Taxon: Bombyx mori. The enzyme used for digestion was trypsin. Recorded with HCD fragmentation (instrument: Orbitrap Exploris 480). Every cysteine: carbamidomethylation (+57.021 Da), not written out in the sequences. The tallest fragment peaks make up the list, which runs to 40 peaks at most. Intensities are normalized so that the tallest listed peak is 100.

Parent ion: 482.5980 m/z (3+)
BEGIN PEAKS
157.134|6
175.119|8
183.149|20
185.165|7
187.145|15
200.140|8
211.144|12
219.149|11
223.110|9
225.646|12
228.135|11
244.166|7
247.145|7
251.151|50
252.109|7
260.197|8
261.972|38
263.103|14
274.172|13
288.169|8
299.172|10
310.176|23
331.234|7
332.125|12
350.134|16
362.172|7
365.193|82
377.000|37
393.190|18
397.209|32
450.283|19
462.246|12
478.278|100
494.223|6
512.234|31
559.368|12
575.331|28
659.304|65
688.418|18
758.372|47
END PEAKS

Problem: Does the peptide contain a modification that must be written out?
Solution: No modifications to list.

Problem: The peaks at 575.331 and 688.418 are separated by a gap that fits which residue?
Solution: The peaks are 113.087 apart, matching leucine or isoleucine (L/I) with residue mass 113.084.

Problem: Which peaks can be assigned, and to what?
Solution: 310.176 = y2 +YK, 397.209 = y3 +S, 512.234 = y4 +D, 659.304 = y5 +F, 758.372 = y6 +V, 251.151 = b2 +LH, 365.193 = b3 +N, 478.278 = b4 +I, 575.331 = b5 +P, 288.169 = b5++, 688.418 = b6 +I, 494.223 = y4-H2O, 450.283 = a4, 183.149 = internal IP-CO, 200.140 = internal NI-CO, 211.144 = internal IP, 219.149 = internal VF-CO, 228.135 = internal NI, 247.145 = internal VF, 252.109 = internal HN, 263.103 = internal FD, 332.125 = internal FDS-H2O, 350.134 = internal FDS, 362.172 = internal VFD, 462.246 = internal HNIP

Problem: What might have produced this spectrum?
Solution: LHNIPIVFDSYK (99%)

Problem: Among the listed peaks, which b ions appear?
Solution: b2, b3, b4, b5 and b6.

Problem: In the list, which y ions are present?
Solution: y2, y3, y4, y5 and y6.

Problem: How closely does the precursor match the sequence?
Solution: The m/z calculates to 482.5978, so the error is +0.5 ppm.